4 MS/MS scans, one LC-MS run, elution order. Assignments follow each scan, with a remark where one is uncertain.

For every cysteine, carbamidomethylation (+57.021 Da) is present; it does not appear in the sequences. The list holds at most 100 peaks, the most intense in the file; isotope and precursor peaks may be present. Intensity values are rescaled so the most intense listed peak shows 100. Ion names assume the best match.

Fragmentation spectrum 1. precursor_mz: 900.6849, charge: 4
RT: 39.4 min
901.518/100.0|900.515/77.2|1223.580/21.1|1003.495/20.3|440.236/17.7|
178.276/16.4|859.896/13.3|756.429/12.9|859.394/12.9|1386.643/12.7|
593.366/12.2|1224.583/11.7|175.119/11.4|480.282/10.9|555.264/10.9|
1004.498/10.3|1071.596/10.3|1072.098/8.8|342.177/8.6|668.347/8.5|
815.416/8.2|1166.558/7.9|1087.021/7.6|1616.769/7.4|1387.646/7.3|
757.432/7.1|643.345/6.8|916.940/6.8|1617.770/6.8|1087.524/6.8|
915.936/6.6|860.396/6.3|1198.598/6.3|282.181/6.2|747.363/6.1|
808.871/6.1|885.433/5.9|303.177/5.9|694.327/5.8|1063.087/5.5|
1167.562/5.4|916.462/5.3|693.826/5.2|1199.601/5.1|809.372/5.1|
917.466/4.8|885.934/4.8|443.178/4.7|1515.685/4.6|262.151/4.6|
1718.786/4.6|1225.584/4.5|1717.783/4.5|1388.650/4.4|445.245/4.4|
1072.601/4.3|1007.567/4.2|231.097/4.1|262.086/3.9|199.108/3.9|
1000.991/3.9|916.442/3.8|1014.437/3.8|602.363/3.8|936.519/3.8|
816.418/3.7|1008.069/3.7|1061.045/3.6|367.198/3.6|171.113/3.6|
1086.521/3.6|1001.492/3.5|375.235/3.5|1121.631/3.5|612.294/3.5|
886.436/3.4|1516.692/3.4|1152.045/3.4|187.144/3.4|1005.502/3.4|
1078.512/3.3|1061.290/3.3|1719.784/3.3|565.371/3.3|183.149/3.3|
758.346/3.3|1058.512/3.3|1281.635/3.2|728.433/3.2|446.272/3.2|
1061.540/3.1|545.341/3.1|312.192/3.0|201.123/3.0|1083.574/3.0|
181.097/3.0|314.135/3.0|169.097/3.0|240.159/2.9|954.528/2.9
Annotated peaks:
mz,ion
169.097,PA internal
171.113,PT-CO internal
175.119,y1
181.097,PT-H2O internal
183.149,a2
199.108,PT internal
231.097,TE internal
282.181,PAI internal
303.177,y2
312.192,b3
342.177,GNK(ac) internal
367.198,PTPA internal
440.236,y3
443.178,PTED internal
445.245,PAIY internal
480.282,b5
555.264,y4
565.371,a6
593.366,b6
612.294,y10++
643.345,PTPAIY internal
668.347,y5
693.826,y11++
694.327,y11++ 13C
728.433,a7
756.429,b7
757.432,b7 13C
758.346,y12++
808.871,y13++
809.372,y13++ 13C
815.416,y6
816.418,y6 13C
859.394,y14++
859.896,y14++ 13C
860.396,y14++ 13C2
885.433,b16++
885.934,b16++ 13C
886.436,b16++ 13C2
915.936,y15++
916.442,y15++ 13C
916.462,y7
916.940,y15++ 13C2
917.466,y7 13C
936.519,b9-H2O
954.528,b9
1000.991,y16++
1001.492,y16++ 13C
1003.495,y8
1004.498,y8 13C
1005.502,y8 13C2
1083.574,b10
1086.521,y18++
1087.021,y18++ 13C
1087.524,y18++ 13C2
1166.558,y9
1167.562,y9 13C
1198.598,b11
1199.601,b11 13C
1223.580,y10
1224.583,y10 13C
1225.584,y10 13C2
1281.635,b12-H2O
1386.643,y11
1387.646,y11 13C
1388.650,y11 13C2
1515.685,y12
1516.692,y12 13C
1717.783,y14
1718.786,y14 13C
1719.784,y14 13C2
Best candidate: IPTPAIYPTEDTEGNK(ac)LTTEYGYSTFIDHQR
Match confidence: 0.90
Molecular formula: C161H239N39O55
Protein: DNA replication licensing factor MCM3 (MCM3, P24279)

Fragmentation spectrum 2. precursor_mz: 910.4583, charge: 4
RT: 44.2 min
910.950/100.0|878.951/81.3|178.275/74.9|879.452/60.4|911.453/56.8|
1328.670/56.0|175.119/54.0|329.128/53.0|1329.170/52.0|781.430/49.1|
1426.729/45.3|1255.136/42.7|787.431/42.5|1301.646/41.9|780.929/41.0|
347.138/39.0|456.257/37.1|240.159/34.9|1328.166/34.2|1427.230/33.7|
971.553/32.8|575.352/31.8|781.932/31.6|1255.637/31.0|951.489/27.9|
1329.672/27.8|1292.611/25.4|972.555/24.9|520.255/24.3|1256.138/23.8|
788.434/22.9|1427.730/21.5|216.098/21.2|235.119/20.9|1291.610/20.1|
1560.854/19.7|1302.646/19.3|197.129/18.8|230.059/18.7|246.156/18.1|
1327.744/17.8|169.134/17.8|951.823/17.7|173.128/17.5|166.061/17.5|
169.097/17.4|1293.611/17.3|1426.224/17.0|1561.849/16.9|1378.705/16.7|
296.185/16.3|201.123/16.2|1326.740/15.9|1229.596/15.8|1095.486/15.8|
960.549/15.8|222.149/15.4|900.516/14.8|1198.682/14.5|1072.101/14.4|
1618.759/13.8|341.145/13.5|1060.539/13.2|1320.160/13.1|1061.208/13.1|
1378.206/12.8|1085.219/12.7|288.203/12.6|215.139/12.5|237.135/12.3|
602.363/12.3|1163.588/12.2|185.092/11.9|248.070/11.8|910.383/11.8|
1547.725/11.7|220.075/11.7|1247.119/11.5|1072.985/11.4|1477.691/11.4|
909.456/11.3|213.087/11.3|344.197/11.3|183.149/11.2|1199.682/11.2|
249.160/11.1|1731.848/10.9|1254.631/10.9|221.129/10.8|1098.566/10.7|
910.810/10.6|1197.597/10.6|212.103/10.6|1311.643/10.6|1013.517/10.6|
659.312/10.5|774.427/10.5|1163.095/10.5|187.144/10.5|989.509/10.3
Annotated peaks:
mz,ion
175.119,y1
220.075,a2
230.059,b2-H2O
248.070,b2
329.128,b3-H2O
344.197,PVF internal
347.138,b3
575.352,y5
780.929,y14++
781.430,y14++ 13C
781.932,y14++ 13C2
787.431,y7
788.434,y7 13C
900.516,y8
971.553,y9
972.555,y9 13C
1198.682,y11
1199.682,y11 13C
1254.631,y22++
1255.136,y22++ 13C
1255.637,y22++ 13C2
1256.138,y22++ 13C3
1326.740,y12
1327.744,y12 13C
1328.166,y23++
1328.670,y23++ 13C
1329.170,y23++ 13C2
1329.672,y23++ 13C3
1560.854,y14
1561.849,y14 13C
Best candidate: CSVIAAANPVFGQYDVNRDPHQNIALPDSLLSR with an M+1 precursor
Match confidence: 0.40
Alternatives: CSVIAAANPVFGQYDVN(deam)RDPHQNIALPDSLLSR [0.25]; CSVIAAAN(deam)PVFGQYDVNRDPHQNIALPDSLLSR [0.15]; other [0.20]
Protein: DNA replication licensing factor MCM3 (MCM3, P24279)

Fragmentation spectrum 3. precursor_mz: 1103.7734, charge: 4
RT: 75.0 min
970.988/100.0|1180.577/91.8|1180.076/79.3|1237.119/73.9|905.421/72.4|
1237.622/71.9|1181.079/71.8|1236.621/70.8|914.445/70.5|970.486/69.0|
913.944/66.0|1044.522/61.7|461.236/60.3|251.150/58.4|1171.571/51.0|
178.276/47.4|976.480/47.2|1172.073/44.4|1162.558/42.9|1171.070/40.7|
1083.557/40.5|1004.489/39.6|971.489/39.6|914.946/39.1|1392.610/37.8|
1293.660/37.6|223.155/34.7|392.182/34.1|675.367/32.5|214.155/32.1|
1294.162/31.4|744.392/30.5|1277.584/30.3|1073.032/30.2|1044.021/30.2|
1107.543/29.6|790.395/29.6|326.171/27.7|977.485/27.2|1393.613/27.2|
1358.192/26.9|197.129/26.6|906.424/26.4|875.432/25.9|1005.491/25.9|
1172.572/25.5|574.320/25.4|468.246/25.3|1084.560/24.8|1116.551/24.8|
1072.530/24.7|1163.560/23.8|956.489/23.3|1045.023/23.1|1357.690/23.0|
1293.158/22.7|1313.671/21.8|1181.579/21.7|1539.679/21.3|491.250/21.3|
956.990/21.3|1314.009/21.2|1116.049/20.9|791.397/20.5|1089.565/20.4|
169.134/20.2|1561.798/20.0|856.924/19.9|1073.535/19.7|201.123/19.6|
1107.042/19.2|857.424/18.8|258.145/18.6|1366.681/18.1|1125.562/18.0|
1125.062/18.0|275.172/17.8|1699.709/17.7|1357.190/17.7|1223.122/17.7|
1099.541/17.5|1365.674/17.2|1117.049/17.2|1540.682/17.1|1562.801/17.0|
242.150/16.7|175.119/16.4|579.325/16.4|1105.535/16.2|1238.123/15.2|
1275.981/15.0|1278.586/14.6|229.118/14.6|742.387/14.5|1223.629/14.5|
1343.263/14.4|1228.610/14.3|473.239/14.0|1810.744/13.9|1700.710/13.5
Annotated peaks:
mz,ion
201.123,a2
214.155,QI-CO internal
229.118,b2
242.150,QI internal
258.145,y2-NH3
275.172,y2
392.182,b3
461.236,y4
473.239,b4-H2O
491.250,b4
574.320,y5
675.367,y6
790.395,b7
791.397,b7 13C
856.924,b14++
857.424,b14++ 13C
905.421,y8
906.424,y8 13C
913.944,b15++
914.445,b15++ 13C
914.946,b15++ 13C2
970.486,b16++
970.988,b16++ 13C
971.489,b16++ 13C2
1004.489,y9
1005.491,y9 13C
1044.021,b17++
1044.522,b17++ 13C
1045.023,b17++ 13C2
1072.530,b18++
1073.032,b18++ 13C
1073.535,b18++ 13C2
1083.557,b9
1084.560,b9 13C
1105.535,y10
1107.042,b19-H2O++
1107.543,b19-NH3++
1116.049,b19++
1116.551,b19++ 13C
1117.049,b19++ 13C2
1162.558,y11
1163.560,y11 13C
1171.070,b20-H2O++
1171.571,b20-H2O++ 13C
1172.073,b20-H2O++ 13C2
1172.572,b20-H2O++ 13C3
1180.076,b20++
1180.577,b20++ 13C
1181.079,b20++ 13C2
1181.579,b20++ 13C3
1236.621,b21++
1237.119,b21++ 13C
1237.622,b21++ 13C2
1238.123,b21++ 13C3
1277.584,y12
1278.586,y12 13C
1293.158,b22++
1293.660,b22++ 13C
1294.162,b22++ 13C2
1357.190,b23++
1357.690,b23++ 13C
1358.192,b23++ 13C2
1392.610,y13
1393.613,y13 13C
1539.679,y14
1540.682,y14 13C
1699.709,y15
1700.710,y15 13C
1810.744,y16-NH3
Best candidate: DIYVLDAHRPW(kyn)NLDNIFGSQIIQCFDDGTVDDTLGEQK
Match confidence: 0.75
Alternatives: other [0.25]

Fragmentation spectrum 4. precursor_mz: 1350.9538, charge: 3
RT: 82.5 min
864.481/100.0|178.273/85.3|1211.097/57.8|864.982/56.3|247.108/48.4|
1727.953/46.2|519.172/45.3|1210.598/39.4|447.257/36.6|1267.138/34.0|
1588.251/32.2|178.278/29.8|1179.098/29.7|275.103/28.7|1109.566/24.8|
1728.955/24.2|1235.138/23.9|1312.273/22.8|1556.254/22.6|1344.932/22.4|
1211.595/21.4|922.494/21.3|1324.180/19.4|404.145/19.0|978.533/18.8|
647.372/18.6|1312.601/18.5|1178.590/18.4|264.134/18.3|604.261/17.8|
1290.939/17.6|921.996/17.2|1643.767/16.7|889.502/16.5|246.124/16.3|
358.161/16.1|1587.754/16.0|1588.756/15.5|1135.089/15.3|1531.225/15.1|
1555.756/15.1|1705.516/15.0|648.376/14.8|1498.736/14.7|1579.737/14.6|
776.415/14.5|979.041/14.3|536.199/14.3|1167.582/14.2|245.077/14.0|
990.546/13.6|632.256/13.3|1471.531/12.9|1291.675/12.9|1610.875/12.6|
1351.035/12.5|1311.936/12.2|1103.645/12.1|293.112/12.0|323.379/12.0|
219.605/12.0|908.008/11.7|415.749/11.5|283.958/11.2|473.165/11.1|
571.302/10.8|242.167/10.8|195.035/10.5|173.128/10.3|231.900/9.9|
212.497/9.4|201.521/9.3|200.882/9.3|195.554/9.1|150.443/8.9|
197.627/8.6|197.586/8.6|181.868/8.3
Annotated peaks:
mz,ion
245.077,ED internal
264.134,a2
275.103,b2-NH3
293.112,YE internal
358.161,EDL internal
404.145,b3-NH3
447.257,y4
519.172,b4-NH3
536.199,b4
632.256,b5-NH3
647.372,y6
648.376,y6 13C
776.415,y7
864.481,y15++
864.982,y15++ 13C
889.502,y8
921.996,y16++
922.494,y16++ 13C
978.533,y17++
979.041,y17++ 13C
990.546,y9
1109.566,y19++
1178.590,y21-CH4SO++
1179.098,y21-CH4SO++ 13C
1210.598,y21++
1211.097,y21++ 13C
1211.595,y21++ 13C2
1235.138,y22-CH4SO++
1267.138,y22++
1344.932,prec-NH3+++
1587.754,y28-H3PO4++
1588.251,y28-H3PO4++ 13C
1588.756,y28-H3PO4++ 13C2
1727.953,y15
1728.955,y15 13C
Best candidate: QYEDLENS(ph)DDDLLSDM(ox)DIDPLREELTLESLSNVK with an M+1 precursor
Match confidence: 0.75
Alternatives: Q(deam)YEDLENS(ph)DDDLLSDM(ox)DIDPLREELTLESLSNVK [0.15]
Protein: DNA replication licensing factor MCM2 (MCM2, P29469)

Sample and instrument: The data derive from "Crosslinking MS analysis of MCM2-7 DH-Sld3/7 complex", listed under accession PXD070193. The sample was taken from Saccharomyces cerevisiae. Crosslinking mass spectrometry was used to check the 3D organisation of the phosphorylated MCM2-7 double hexamer bound to Sld3-Sld7, especially the flexible Sld3/7 regions, in support of cryo-EM models. A single BS3-crosslinked preparation was digested and fractionated by size exclusion chromatography, and each fraction was analysed by LC-MS/MS, with some fractions injected twice. Sample conditions: run type: fraction series; material: purified MCM2-7 double hexamer-Sld3/Sld7 protein complex; treatment: BS3 crosslinking; dose: 5 mM BS3; extract: tryptic peptides, size exclusion enriched crosslinked peptides; fraction: SEC fraction 5. The digest was prepared with trypsin. The mass spectrometer was Orbitrap Fusion Lumos.